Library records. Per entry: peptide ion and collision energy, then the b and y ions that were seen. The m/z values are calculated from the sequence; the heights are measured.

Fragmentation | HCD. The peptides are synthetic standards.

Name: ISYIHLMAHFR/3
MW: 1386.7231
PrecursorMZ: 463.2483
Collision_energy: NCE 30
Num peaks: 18
175.119 18 y1+
201.123 20 b2+
230.127 1 y3++
322.187 11 y2+
331.166 2 y5++
364.187 5 b3+
387.708 2 y6++
456.237 100 y7++
459.246 15 y3+
512.779 25 y8++
530.283 26 y4+
594.311 15 y9++
614.330 14 b5+
637.827 67 y10++
661.324 77 y5+
774.408 72 y6+
911.467 49 y7+
1024.551 8 y8+

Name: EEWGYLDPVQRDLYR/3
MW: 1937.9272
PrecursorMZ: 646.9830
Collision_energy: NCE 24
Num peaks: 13
175.119 2 y1+
259.092 15 b2+
445.172 3 b3+
451.266 2 y3+
502.193 3 b4+
523.791 70 y8++
581.304 35 y9++
637.846 89 y10++
665.257 2 b5+
719.378 42 y11++
747.889 100 y12++
840.928 61 y13++
905.450 2 y14++

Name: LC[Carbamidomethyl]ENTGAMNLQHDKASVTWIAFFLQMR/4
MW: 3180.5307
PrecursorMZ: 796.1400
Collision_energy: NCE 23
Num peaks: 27
175.119 8 y1+
274.122 46 b2+
306.159 12 y2+
403.165 8 b3+
421.223 12 y6++
434.218 29 y3+
513.284 8 y8++
547.302 46 y4+
618.255 4 b5+
694.370 62 y5+
719.667 29 b19+++
757.361 21 b20+++
781.040 29 b21+++
785.416 8 y13++
830.063 8 b22+++
841.439 79 y6+
912.476 100 y7+
935.433 4 b17++
970.146 12 y25+++
985.957 8 b18++
1023.490 8 y26+++
1025.560 25 y8+
1078.996 21 b19++
1135.538 8 b20++
1171.057 17 b21++
1211.639 4 y9+
1312.687 4 y10+

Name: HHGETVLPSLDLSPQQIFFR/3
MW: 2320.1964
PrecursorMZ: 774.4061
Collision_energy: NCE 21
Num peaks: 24
175.119 1 y1+
322.187 2 y2+
468.259 13 y7++
469.256 6 y3+
511.775 6 y8++
568.317 1 y9++
593.796 14 b11++
650.338 11 b12++
661.305 2 b6+
682.372 1 y11++
693.854 15 b13++
710.398 1 y5+
774.414 100 y13++
870.439 1 b16++
871.442 1 b8+
926.981 4 b17++
935.510 21 y7+
1000.515 2 b18++
1022.542 11 y8+
1135.626 2 y9+
1186.585 3 b11+
1250.653 3 y10+
1299.669 2 b12+
1386.701 2 b13+